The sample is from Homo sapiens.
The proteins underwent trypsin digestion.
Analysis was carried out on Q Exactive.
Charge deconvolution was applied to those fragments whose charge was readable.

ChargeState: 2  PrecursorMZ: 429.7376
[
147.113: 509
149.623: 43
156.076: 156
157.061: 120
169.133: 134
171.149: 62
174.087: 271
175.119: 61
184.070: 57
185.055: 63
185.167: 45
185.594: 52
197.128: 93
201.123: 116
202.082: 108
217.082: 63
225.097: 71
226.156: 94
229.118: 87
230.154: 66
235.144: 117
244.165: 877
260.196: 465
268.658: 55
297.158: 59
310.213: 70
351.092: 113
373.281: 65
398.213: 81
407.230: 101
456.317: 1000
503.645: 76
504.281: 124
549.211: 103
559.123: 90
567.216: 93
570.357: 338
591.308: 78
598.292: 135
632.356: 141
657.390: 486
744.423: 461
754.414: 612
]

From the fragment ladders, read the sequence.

The precursor, m/z 429.7376 with charge state 2+, has neutral mass 857.461 Da.

From a start of water plus a proton (19.018), the y ions read from the C-terminal end:
y1 147.113: +128.095 = K
y2 260.196: +113.083 = L/I
y4 456.317: +196.121 = a gap that fits P + V (order open)
y5 570.357: +114.040 = N
y6 657.390: +87.033 = S
y7 744.423: +87.033 = S
Final y -> MH+: 114.04 = N

That gives NSSN[196.121 Da]LK; these steps do not settle the rest. L is written for L/I.

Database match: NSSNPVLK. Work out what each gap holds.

Gap 196.121 -> PV (196.121)
Calculated mass 857.461 Da; observed 857.461 Da.

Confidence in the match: 0.99
What each peak is:
y1 147.113
internal PV-CO 169.133
a2 174.087
b2-H2O 184.070
b2-NH3 185.055
internal PV 197.128
b2 202.082
y2 260.196
internal PVL 310.213
y4 456.317
y5 570.357
y6 657.390
y7 744.423